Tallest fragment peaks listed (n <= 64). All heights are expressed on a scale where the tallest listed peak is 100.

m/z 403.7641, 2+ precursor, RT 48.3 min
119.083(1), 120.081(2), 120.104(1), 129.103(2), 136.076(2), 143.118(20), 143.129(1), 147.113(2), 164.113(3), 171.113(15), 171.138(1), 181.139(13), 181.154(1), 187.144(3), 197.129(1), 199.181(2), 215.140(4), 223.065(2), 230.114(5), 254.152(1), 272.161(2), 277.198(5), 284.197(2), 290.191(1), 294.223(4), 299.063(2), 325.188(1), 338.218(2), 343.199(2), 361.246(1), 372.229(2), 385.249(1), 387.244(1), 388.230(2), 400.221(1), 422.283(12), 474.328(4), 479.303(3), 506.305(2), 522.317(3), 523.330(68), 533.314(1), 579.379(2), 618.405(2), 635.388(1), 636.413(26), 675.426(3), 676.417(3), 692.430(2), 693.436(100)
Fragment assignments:
mz,ion
181.139,y1
294.223,y2
422.283,y3
523.330,y4
636.413,y5
693.436,y6
171.113,b2
284.197,b3
385.249,b4
164.113,y1-NH3
277.198,y2-NH3
506.305,y4-NH3
618.405,y5-H2O
675.426,y6-H2O
338.218,y6-H2O^2
143.118,a2
187.144,IT-CO internal
197.129,IT-H2O internal
215.140,IT internal
230.114,TQ internal
254.152,GIT-H2O internal
272.161,GIT internal
325.188,ITQ-H2O internal
343.199,ITQ internal
400.221,GITQ internal
Ranking: {"LGITQLR(+6.02)": 0.99}
PTMs: a heavy SILAC label on R7; Elemental formula: C29[13C]6H65N11O10; Error: +2.4 ppm; Matched intensity: 87%; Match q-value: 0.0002; Source protein: Phenylalanine--tRNA ligase alpha subunit (FARSA, Q9Y285); Organism: Homo sapiens; Order not fixed by the main ion series: none

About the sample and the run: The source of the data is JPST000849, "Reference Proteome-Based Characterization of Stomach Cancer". Organism: Homo sapiens. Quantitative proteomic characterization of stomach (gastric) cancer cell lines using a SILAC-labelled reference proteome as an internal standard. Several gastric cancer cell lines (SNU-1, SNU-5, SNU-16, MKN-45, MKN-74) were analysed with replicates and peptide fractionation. Experimental condition: strain: MKN-45; material: cells; health: stomach cancer; fraction: fraction 7. Proteins were digested with trypsin. Run on Q Exactive, fragmented with HCD.